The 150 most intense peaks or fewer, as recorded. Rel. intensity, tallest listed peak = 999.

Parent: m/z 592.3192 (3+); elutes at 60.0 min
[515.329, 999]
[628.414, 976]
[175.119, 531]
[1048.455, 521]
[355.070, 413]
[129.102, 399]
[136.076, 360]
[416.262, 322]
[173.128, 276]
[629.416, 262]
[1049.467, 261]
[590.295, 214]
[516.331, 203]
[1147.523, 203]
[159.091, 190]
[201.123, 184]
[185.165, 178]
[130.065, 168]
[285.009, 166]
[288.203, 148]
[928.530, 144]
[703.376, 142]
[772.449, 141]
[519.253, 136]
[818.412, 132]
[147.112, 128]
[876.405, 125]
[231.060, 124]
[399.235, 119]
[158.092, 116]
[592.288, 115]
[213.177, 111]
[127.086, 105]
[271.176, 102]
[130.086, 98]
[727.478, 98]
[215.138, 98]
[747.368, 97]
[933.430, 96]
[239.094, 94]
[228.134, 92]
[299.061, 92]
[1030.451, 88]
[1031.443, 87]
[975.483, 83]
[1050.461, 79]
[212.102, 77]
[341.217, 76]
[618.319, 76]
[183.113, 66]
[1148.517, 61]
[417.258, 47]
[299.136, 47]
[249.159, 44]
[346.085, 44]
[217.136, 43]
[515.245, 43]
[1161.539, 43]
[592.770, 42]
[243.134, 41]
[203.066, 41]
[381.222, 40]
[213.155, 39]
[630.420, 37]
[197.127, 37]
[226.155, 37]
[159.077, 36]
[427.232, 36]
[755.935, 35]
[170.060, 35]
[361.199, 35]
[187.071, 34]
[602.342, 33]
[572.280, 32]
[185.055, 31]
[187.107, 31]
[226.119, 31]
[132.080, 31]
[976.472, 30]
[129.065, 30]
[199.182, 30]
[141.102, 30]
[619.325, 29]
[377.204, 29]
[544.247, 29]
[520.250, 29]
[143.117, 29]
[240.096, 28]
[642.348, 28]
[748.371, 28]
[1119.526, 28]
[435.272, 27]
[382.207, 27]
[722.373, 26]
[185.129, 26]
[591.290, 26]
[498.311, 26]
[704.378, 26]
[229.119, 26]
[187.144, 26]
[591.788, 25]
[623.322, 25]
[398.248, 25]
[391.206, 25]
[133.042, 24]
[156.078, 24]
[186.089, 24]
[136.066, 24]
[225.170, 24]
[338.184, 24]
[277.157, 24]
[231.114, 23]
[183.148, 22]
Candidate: KPNSYIDDDVIVQLR
Posterior probability: 99%
Chemical formula: C78H127N21O26
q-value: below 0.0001
Source protein: Uncharacterized protein (DPMN_102110, A0A9D4LJX8)
Location: 566-580
Protein's organism: Dreissena polymorpha
Ion assignments: 136.08 [Y immonium], 158.09 [y1-NH3], 175.12 [y1], 201.12 [int ID-CO], 203.07 [int DD-CO], 212.10 [int PN], 226.16 [b2], 228.13 [int VQ], 229.12 [int ID], 231.06 [int DD], 249.16 [int YI-CO], 271.18 [y2-NH3], 277.16 [int YI], 288.20 [y2], 299.14 [int PNS], 341.22 [int IVQ], 346.09 [int DDD], 398.25 [y3-H2O], 399.24 [y3-NH3], 416.26 [y3], 427.23 [b4], 515.33 [y4], 516.33 [y4+i], 572.28 [b5-H2O], 590.30 [b5], 628.41 [y5], 629.42 [y5+i], 630.42 [y5+2i], 703.38 [b6], 704.38 [b6+i], 727.48 [y6], 818.41 [b7], 933.43 [b8], 1030.45 [b9-H2O], 1048.46 [b9], 1049.47 [b9+i], 1050.46 [b9+2i], 1119.53 [a10], 1147.52 [b10], 1148.52 [b10+i]

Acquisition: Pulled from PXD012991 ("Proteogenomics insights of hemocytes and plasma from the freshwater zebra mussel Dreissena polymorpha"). Source organism: Dreissena polymorpha. The protease here was trypsin. For these measurements the instrument was Q Exactive.